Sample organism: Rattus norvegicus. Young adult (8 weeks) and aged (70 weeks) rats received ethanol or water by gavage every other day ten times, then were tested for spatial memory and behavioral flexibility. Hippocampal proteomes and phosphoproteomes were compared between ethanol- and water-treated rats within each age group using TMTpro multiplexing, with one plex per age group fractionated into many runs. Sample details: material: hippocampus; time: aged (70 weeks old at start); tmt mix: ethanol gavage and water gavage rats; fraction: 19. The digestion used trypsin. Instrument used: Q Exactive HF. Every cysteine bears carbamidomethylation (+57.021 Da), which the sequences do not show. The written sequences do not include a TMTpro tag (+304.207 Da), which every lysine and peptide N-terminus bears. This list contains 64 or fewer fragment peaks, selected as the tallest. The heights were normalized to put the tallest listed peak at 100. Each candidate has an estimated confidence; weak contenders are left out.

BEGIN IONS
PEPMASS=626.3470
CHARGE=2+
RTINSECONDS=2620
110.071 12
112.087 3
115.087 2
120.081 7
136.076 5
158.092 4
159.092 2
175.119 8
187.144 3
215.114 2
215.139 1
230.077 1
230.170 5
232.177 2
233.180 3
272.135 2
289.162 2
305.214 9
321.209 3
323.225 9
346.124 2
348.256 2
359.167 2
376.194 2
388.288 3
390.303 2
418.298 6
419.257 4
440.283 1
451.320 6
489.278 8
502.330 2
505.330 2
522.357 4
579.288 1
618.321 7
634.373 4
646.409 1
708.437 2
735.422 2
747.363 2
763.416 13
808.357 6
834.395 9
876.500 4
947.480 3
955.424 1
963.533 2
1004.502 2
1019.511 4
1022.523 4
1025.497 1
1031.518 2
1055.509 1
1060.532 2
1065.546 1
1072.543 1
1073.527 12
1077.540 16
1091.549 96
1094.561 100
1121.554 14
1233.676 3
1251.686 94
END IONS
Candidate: LSEELSGGR
ID confidence: 0.90
PTMs: only the fixed ones; Chemical formula: C46[13C]7H91N13[15N]2O19; Explained intensity: 35%; Neutral mass: 1250.679 Da
Peak assignments:
- imm(R-NH3), 112.087
- y_1-NH3, 158.092
- y_1, 175.119
- y_2-NH3, 215.114
- y_3-NH3, 272.135
- y_3, 289.162
- intact tag, 305.214
- y_4-NH3, 359.167
- y_4, 376.194
- a_1, 390.303
- b_1, 418.298
- y_5, 489.278
- b_2, 505.330
- y_6, 618.321
- b_3, 634.373
- a_4, 735.422
- y_7, 747.363
- b_4, 763.416
- y_8, 834.395
- b_5, 876.500
- b_6, 963.533
- precursor, 1251.686